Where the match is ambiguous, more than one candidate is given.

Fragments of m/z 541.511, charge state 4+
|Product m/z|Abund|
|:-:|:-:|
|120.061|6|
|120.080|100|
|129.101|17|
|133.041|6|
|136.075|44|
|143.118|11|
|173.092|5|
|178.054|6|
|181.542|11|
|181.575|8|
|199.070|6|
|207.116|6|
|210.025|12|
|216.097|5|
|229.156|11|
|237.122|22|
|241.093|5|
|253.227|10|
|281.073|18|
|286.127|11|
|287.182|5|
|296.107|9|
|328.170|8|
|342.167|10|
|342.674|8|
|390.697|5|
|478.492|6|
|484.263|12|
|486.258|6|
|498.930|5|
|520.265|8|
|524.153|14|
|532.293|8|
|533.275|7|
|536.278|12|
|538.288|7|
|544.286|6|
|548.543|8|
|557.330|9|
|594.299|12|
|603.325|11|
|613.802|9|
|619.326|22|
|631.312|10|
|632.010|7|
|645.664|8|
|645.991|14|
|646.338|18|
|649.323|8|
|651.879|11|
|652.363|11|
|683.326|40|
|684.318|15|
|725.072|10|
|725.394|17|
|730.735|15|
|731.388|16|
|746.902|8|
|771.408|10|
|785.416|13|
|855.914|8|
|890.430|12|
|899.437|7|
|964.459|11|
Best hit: KGM(+15.99)HGGVPGGKQFIENGSEFA
Match confidence: 90%
Mods: oxidation on M3; Molecular formula: C94H143N27O30S; Cleavages seen: 6 of 20; From protein: Extracellular glycoprotein lacritin (LACRT, Q9GZZ8); Protein positions: 104-124; Measured neutral mass: 2162.015 Da; Residues the ladder does not order: K1-V7, G9-F13, I14-G17, F20-A21
What each peak is:
120.080  immonium F
683.326  b7
237.122  y2
619.326  b7-CH4SO
890.430  b18-H2O++
342.167  b7++
649.323  b13++
855.914  b17++
899.437  b18++
390.697  b8++

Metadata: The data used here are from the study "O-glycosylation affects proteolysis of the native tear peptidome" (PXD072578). Sample: Homo sapiens. Recorded for this sample: material: tear fluid; extract: endogenous peptides (10 kDa filtrate). These peptides were analyzed without prior protease digestion. The measurements used Orbitrap Eclipse as the mass spectrometer and HCD for fragmentation.